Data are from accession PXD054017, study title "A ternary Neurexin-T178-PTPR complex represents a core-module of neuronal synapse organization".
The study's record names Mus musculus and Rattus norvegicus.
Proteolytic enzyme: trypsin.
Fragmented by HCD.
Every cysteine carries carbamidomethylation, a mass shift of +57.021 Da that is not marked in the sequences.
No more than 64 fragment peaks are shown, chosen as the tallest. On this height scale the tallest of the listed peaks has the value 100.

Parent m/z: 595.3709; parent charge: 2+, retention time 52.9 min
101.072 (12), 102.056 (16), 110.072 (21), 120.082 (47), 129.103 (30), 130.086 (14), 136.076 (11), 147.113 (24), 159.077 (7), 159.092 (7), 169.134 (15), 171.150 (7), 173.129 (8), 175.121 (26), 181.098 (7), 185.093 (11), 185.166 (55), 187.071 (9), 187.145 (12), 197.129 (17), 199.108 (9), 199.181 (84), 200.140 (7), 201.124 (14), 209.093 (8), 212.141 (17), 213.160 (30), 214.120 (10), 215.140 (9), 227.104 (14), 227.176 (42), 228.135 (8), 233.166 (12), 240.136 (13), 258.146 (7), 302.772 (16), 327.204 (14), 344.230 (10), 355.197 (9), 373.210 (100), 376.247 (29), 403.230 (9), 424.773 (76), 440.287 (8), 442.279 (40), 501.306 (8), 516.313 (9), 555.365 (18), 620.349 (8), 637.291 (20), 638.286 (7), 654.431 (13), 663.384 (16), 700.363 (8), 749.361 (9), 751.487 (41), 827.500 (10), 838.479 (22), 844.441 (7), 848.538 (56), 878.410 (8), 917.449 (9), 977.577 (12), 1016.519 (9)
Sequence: LVEPPVLPVAR
How sure: 99%
Molecular formula: C56H96N14O14
Share of listed intensity explained: 34%
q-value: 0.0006
From protein: RCG59981 (Elfn2, A6HSL8)
Taxon: Rattus norvegicus
Measured neutral mass: 1188.727 Da
Order not fixed by the main ion series: L1-V2, P8-A10
Fragment annotation: 102.056 -> imm. E; 175.121 -> y1+; 185.166 -> a2+; 213.160 -> b2+; 376.247 -> y7++; 424.773 -> y8++; 442.279 -> y4+; 555.365 -> y5+; 654.431 -> y6+; 751.487 -> y7+; 827.500 -> b8-H2O+; 848.538 -> y8+; 977.577 -> y9+